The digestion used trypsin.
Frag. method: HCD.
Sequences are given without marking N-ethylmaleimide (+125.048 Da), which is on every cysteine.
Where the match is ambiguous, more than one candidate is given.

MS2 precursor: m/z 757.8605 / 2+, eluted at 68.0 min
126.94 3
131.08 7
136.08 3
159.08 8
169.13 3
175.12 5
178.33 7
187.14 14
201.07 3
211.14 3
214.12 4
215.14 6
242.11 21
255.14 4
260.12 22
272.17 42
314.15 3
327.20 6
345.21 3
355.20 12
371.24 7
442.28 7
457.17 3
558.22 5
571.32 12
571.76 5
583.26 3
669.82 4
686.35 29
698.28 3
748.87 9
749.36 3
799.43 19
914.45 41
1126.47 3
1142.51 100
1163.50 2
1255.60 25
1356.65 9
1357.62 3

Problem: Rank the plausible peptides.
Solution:
- SATLCDIDEAVPR (near certain, 99%)

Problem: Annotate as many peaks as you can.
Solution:
y1: 175.12
y2: 272.17
y3: 371.24
y4: 442.28
y5: 571.32
y6: 686.35
y7: 799.43
y8: 914.45
y9: 1142.51
y9++: 571.76
y10: 1255.60
y11: 1356.65
b2: 159.08
b3: 260.12
y2-NH3: 255.14
y11-H2O++: 669.82
b3-H2O: 242.11
b4-H2O: 355.20
b5-H2O: 583.26
b6-H2O: 698.28
b10-H2O: 1126.47
a2: 131.08
TL-CO internal: 187.14
TL internal: 215.14
LCD internal: 457.17
TLCD internal: 558.22